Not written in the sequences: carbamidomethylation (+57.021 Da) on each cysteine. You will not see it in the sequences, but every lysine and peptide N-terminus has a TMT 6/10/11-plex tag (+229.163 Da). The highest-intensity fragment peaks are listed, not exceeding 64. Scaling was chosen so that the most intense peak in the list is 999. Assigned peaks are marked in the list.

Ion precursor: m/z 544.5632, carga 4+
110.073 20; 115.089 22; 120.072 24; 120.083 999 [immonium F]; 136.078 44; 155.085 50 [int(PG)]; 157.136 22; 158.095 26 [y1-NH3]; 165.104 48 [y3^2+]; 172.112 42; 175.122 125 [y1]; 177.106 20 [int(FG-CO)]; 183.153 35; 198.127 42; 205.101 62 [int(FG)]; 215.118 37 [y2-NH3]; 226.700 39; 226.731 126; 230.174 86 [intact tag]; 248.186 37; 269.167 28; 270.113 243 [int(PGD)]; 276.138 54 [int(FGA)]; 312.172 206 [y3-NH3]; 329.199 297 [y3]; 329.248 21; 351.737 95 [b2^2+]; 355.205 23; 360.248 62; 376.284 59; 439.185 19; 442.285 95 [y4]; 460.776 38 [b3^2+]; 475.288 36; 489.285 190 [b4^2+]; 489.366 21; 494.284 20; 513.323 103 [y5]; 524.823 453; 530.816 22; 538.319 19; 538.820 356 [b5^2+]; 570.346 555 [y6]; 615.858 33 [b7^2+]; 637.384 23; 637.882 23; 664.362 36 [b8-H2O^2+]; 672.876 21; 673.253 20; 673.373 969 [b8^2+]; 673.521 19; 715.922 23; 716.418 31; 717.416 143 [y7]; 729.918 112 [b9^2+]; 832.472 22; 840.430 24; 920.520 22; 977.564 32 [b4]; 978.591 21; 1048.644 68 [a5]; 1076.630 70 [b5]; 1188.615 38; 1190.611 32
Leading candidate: KDW[+31.9898]GVPGDLFGALPGR
ID confidence: fairly confident, 90%
Mods: dioxidation on W3; Formula: C94[13C]8H157N23[15N]2O27; Calculated monoisotopic mass: 2174.1890 Da; Error: +15.9 ppm; Bond coverage: 12 of 15; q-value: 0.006

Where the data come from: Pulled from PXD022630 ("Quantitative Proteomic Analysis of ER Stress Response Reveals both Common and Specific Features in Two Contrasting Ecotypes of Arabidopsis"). Source organism: Arabidopsis thaliana. Conditions of this sample: material: whole seedlings. Peptides were generated by digestion with trypsin. Setup: Q Exactive, HCD.